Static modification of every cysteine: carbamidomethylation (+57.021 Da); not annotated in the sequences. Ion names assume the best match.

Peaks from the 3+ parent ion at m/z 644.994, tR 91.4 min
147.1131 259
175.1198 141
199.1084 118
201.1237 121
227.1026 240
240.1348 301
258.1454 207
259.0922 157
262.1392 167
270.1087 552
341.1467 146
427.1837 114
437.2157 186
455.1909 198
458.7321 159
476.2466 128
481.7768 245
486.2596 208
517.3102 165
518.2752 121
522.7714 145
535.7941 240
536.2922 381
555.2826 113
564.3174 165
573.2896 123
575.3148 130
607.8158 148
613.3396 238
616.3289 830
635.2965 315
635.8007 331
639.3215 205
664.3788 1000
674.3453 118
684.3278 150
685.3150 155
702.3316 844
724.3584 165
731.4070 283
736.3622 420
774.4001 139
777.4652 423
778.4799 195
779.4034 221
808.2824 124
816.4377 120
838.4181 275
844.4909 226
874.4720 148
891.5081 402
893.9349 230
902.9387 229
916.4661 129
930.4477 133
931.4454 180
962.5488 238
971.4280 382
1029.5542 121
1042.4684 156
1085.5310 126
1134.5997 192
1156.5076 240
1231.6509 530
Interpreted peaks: 147.1131 y1, 199.1084 EP-CO internal, 227.1026 EP internal, 240.1348 b2-H2O, 258.1454 b2, 259.0922 EE internal, 262.1392 y2, 270.1087 PGD internal, 341.1467 PGDA internal, 455.1909 PGDAN internal, 481.7768 y8++, 486.2596 b4, 517.3102 y4, 518.2752 FRVD internal, 555.2826 b5-H2O, 573.2896 b5, 607.8158 y11-NH3++, 616.3289 y11++, 635.2965 b12++, 635.8007 b12++ M+1, 639.3215 precursor-NH3+++, 664.3788 y5, 684.3278 b6-H2O, 685.3150 b6-NH3, 702.3316 b6, 724.3584 y13++, 777.4652 y6, 838.4181 y15++, 874.4720 y7-NH3, 891.5081 y7, 893.9349 b16++, 902.9387 y16++, 962.5488 y8, 971.4280 b9, 1042.4684 b10, 1134.5997 y10, 1156.5076 b11, 1231.6509 y11
Candidates:
* KEEVSEPGDANIFRVDK | confident
Molecular formula: C83H133N23O30
Calculated mass: 1931.9589 Da
Explained intensity: 70%
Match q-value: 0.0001
Source protein: Transcriptional regulatory protein ArsR (arsR, O24973)
Observed mass: 1931.960 Da
Residues whose order the peaks leave open: E3-V4, G8-D9, R14-V15

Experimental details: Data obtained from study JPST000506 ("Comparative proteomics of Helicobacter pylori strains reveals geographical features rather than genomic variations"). Experimental condition: organism: Helicobacter pylori. Proteolytic enzyme: trypsin.